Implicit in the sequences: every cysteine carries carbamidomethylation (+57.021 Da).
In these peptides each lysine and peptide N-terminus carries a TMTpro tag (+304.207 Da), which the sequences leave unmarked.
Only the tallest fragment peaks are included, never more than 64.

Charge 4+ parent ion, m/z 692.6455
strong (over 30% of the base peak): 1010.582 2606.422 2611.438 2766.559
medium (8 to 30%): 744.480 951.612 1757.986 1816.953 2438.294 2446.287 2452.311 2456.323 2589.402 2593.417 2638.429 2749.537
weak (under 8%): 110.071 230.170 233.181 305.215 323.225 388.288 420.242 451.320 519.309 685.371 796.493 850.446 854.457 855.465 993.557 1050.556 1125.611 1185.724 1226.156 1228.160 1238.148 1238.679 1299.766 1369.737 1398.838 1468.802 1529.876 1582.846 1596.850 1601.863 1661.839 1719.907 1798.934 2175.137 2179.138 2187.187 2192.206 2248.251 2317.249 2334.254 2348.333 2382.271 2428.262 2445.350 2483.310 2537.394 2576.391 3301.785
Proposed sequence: DVKPHNVMIDHEHRK (confidence 99%)
Calculated monoisotopic mass: 2766.5533 Da; Precursor error: -0.2 ppm; Matched intensity: 27%; Bonds covered: 12 of 14; Precursor neutral mass: 2766.553 Da
Ions assigned: 110.071 immonium H | 305.215 tag ion | 420.242 b1 | 451.320 y1 | 519.309 b2 | 685.371 y8^2 | 744.480 y3 | 951.612 b3 | 993.557 y5-NH3 | 1010.582 y5 | 1125.611 y6 | 1185.724 b5 | 1299.766 b6 | 1369.737 y8 | 1398.838 b7 | 1468.802 y9 | 1529.876 b8 | 1582.846 y10 | 1719.907 y11 | 1757.986 b10 | 1798.934 y12-H2O | 1816.953 y12 | 2317.249 b14 | 2348.333 y14

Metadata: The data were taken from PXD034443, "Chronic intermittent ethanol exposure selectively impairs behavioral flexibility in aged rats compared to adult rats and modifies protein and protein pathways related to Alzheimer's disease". The biological material was derived from Rattus norvegicus. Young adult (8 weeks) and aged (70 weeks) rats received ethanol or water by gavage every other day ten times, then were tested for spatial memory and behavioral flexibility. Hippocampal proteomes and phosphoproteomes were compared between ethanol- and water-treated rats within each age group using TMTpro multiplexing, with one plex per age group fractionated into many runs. The sample: material: hippocampus; time: young adult (8 weeks old at start); tmt mix: ethanol gavage and water gavage rats; fraction: 5. The peptides result from digestion with trypsin. Measurements were performed with Q Exactive HF as the instrument.